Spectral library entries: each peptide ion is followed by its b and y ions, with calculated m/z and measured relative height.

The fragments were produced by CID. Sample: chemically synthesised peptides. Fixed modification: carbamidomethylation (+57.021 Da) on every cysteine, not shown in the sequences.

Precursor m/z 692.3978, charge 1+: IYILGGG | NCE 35
277.155 310 b2
303.166 350 y4
390.239 999 b3
416.250 300 y5
503.323 749 b4
560.344 909 b5
579.314 40 y6
617.366 689 b6

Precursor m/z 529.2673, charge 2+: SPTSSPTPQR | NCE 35
175.119 40 y1
185.092 70 b2
286.140 40 b3
299.669 40 y5++
303.178 20 y2
343.185 50 y6++
373.172 80 b4
386.701 10 y7++
400.230 210 y3
437.225 40 y8++
460.204 210 b5
485.751 130 y9++
501.278 70 y4
557.257 10 b6
598.331 999 y5
658.304 60 b7
685.363 360 y6
755.357 10 b8
772.395 160 y7
873.442 120 y8
883.416 30 b9

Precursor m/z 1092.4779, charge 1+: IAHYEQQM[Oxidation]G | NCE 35
322.187 30 b3
351.133 10 y3
479.192 80 y4
485.251 130 b4
608.234 30 y5
614.293 200 b5
742.352 769 b6
771.298 210 y6
870.410 999 b7
908.357 869 y7
979.394 90 y8
1017.446 899 b8

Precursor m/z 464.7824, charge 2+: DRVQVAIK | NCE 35
147.113 110 y1
260.197 100 y2
272.135 20 b2
299.669 20 b5++
331.234 60 y3
335.188 90 b6++
407.269 999 y7++
430.302 20 y4
499.262 40 b4
558.361 20 y5
598.331 140 b5
657.429 50 y6
669.368 480 b6
782.452 599 b7